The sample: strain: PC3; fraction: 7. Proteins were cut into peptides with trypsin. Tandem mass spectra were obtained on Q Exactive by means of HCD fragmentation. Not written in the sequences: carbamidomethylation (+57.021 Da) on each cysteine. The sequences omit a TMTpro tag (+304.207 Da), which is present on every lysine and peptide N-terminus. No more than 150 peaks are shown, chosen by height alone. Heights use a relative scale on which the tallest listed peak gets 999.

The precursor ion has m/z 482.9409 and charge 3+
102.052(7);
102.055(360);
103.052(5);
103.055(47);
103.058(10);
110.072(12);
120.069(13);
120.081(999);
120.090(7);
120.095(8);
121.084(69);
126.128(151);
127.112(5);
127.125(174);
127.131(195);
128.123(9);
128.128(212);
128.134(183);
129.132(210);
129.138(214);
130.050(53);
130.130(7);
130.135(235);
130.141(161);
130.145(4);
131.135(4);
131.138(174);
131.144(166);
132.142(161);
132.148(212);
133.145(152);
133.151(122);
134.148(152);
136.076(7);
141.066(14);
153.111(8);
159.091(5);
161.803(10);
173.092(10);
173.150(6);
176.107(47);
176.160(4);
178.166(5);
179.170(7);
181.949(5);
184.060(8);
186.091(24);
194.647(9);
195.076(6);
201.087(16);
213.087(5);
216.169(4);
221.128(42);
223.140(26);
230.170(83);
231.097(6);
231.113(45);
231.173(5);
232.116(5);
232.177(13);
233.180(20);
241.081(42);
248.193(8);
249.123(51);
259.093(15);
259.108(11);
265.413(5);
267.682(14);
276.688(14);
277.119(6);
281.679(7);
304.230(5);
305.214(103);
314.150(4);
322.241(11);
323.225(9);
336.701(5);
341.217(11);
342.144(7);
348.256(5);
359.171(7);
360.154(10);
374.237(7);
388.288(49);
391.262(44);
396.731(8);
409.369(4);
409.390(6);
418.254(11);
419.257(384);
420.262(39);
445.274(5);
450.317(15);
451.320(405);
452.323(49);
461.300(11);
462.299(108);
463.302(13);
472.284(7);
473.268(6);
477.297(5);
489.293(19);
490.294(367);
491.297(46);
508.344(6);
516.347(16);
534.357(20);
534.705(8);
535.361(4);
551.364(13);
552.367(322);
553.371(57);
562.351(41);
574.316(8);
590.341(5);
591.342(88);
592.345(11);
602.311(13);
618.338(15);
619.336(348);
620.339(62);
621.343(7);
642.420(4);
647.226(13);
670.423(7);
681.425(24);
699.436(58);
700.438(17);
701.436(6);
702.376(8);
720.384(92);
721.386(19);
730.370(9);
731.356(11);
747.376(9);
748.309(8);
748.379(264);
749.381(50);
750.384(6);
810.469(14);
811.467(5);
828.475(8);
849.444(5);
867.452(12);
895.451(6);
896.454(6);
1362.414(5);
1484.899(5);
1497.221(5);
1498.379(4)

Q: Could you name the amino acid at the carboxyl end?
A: That is lysine (K).

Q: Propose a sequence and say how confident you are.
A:
#1 NAEEFTK (confidence 99%)

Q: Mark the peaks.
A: imm F at 120.081 | y1 at 451.320 | b1 at 419.257 | b2 at 490.294 | imm E at 102.055 | b3 at 619.336 | y2 at 552.367 | b4 at 748.379 | reporter ion at 130.135 | reporter ion at 129.138 | reporter ion at 132.148 | reporter ion at 128.128 | reporter ion at 129.132 | reporter ion at 127.131 | reporter ion at 128.134 | reporter ion at 127.125 | reporter ion at 131.138 | reporter ion at 131.144 | reporter ion at 130.141 | reporter ion at 132.142 | reporter ion at 133.145 | reporter ion at 134.148 | reporter ion at 126.128 | reporter ion at 133.151 | a2 at 462.299 | whole tag at 305.214 | a4 at 720.384 | a3 at 591.342 | imm F iso1 at 121.084 | b3 iso1 at 620.339 | y3 at 699.436 | y2 iso1 at 553.371 | internal FT at 249.123 | b4 iso1 at 749.381 | y1 iso1 at 452.323 | b2 iso1 at 491.297 | internal FT-H2O at 231.113 | a1 at 391.262 | internal EE-H2O at 241.081 | internal FT-CO at 221.128 | b1 iso1 at 420.262 | y3-H2O at 681.425 | y2-H2O at 534.357 | a4 iso1 at 721.386 | y3 iso1 at 700.438 | internal AE at 201.087 | internal EE at 259.093 | y4-H2O at 810.469 | y2²⁺ at 276.688 | y2-H2O²⁺ at 267.682 | a2 iso1 at 463.302 | b3-NH3 at 602.311 | a5 at 867.452 | y3-H2O²⁺ at 341.217 | b4-NH3 at 731.356 | a3 iso1 at 592.345 | internal EF-H2O at 259.108 | internal AE-CO at 173.092 | imm E iso1 at 103.058 | b4-H2O at 730.370 | reporter ion at 128.123 | y4 at 828.475 | reporter ion at 130.130 | b3 iso2 at 621.343 | b2-H2O at 472.284 | internal EE-CO at 231.097 | b2-NH3 at 473.268 | b5 iso1 at 896.454 | b4 iso2 at 750.384 | b5 at 895.451 | y3 iso2 at 701.436 | internal EF at 277.119 | y4-H2O iso1 at 811.467 | internal FT-H2O iso1 at 232.116 | reporter ion at 131.135 | reporter ion at 130.145 | y2-H2O iso1 at 535.361

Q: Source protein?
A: Ubiquitin-conjugating enzyme E2 L3 (UBE2L3, P68036), residues 139 to 145 (shared; other genes: 1).

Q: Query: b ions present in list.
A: b1, b2, b3, b4 and b5.

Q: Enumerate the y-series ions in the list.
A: y1, y2, y3 and y4.

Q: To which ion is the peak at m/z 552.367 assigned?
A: m/z 552.367 corresponds to y2, i.e. the last 2 residues (TK), charge 1+.